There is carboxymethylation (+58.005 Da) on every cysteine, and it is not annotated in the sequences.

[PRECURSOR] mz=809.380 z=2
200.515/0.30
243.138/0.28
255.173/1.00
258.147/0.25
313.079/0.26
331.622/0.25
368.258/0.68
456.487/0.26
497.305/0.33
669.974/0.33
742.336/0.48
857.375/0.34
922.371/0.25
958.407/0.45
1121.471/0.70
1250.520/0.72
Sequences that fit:
1) [+27.9949]-LLLEYTDSSYEEK 40%
Observed mass: 1616.745 Da
Peak annotations:
243.138 → LE internal
255.173 → b2
258.147 → y2-H2O
368.258 → b3
497.305 → b4
742.336 → y6
857.375 → y7
958.407 → y8
1121.471 → y9
1250.520 → y10

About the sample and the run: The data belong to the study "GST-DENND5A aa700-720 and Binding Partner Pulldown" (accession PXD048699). The sample derives from Rattus norvegicus. Proteolysis was carried out with trypsin. Which instrument? Orbitrap Fusion.